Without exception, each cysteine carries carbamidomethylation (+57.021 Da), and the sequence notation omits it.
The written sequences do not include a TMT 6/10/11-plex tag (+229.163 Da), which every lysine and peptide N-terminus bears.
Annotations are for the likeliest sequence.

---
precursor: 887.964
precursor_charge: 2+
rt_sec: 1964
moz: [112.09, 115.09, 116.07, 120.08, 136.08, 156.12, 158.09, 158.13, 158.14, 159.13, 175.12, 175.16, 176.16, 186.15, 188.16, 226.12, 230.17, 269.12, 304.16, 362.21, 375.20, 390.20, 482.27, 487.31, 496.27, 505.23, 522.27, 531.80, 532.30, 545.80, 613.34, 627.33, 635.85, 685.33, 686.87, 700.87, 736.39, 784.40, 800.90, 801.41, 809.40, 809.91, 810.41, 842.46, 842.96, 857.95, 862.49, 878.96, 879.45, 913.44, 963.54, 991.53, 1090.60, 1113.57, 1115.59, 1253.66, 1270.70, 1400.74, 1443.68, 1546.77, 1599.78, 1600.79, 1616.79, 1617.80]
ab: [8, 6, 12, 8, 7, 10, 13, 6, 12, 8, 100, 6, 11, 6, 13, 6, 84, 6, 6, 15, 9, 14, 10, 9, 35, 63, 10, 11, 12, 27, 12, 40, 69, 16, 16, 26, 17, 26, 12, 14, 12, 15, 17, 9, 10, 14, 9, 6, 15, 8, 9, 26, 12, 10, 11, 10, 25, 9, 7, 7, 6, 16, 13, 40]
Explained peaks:
175.12: y_1 +R
304.16: y_2 +E
375.20: y_3 +A
522.27: y_4 +F
685.33: y_5 +Y
784.40: y_6 +V
913.44: y_7 +E
1270.70: y_8 +K
635.85: y_8 2+
390.20: b_1 +C
505.23: b_2 +D
862.49: b_3 +K
991.53: b_4 +E
1090.60: b_5 +V
545.80: b_5 2+
1253.66: b_6 +Y
627.33: b_6 2+
1400.74: b_7 +F
700.87: b_7 2+
736.39: b_8 2+ +A
800.90: b_9 2+ +E
158.09: y_1-NH3
362.21: a_1
963.54: a_4
878.96: prec-H2O 2+
879.45: prec-NH3 2+
487.31: internal KE
112.09: imm. R-NH3
120.08: imm. F
136.08: imm. Y
230.17: intact tag
801.41: b_9 2+ isotope
Interpretation: CDKEVYFAER
Confidence: firm
Other contenders: none in contention
Mods: only the fixed ones; Molecular formula: C73[13C]8H125N17[15N]2O23S; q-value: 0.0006; Source protein: Cysteine-rich protein 1 (Crip1, P63254); Species: Mus musculus; Observed mass: 1773.913 Da; Order not shown by the fragments: none

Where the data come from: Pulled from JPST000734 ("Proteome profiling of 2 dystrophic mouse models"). This sample is of Mus musculus origin. Recorded for this sample: strain: C57BL/6 background; material: tibialis anterior muscle; health: mixed: healthy and Duchenne muscular dystrophy models; time: 16 weeks of age; multiplexed genotypes: wild type, mdx, mdx52 (3 mice each); fraction: IEF fraction 60. The peptides come from proteins digested with trypsin. The peptide ions were fragmented by HCD; the mass spectrometer was Q Exactive.